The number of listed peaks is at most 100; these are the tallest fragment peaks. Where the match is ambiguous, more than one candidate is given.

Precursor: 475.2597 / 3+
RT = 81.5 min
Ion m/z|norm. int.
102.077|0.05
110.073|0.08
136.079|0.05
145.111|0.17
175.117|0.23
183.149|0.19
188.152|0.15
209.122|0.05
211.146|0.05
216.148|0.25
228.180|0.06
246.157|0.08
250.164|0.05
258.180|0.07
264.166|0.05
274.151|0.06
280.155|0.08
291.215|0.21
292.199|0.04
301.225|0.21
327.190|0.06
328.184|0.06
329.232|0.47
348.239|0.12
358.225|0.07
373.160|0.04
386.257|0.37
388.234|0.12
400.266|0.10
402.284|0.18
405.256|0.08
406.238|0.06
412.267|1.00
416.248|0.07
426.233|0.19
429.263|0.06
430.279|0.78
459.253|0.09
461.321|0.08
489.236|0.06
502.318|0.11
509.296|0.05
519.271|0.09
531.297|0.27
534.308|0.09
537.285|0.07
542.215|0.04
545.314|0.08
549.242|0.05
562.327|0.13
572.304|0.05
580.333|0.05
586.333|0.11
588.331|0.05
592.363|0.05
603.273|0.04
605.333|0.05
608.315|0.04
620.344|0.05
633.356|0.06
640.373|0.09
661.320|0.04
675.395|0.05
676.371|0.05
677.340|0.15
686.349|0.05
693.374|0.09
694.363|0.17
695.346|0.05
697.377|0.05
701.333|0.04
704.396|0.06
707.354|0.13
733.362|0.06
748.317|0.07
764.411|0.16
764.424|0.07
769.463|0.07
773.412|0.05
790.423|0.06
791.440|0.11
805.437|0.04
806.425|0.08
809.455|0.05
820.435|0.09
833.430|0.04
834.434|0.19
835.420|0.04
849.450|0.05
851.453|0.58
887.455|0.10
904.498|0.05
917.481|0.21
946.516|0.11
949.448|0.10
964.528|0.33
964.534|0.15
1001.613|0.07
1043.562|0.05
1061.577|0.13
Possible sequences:
#1 (+144.10)-LAAEGM(+15.99)VMLGK(+144.10) (85%)
Modifications: an iTRAQ 4-plex tag on the N-terminus, oxidation on M6 and an iTRAQ 4-plex tag on K11; Elemental formula: C56[13C]6H110N14[15N]2O17S2; Calculated monoisotopic mass: 1422.7818 Da; Precursor mass error: -17.2 ppm; Cleavages seen: 8 of 10; Observed mass: 1422.757 Da
Assigned peaks: 291.22 is y1+, 348.24 is y2+, 461.32 is y3+, 592.36 is y4+, 329.23 is b2+, 400.27 is b3+, 586.33 is b5+, 733.36 is b6+, 145.11 is intact tag

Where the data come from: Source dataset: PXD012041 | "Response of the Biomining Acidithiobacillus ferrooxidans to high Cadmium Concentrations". Material from Acidithiobacillus ferrooxidans ATCC 53993 was analysed. Sample details: strain: ATCC 53993; material: cells; itraq mix: control (114), adapted to 100 mM CdSO4 (115), 60 min shock in 75 mM CdSO4 (116). The peptides result from digestion with trypsin. Acquisition was done on TripleTOF 5600.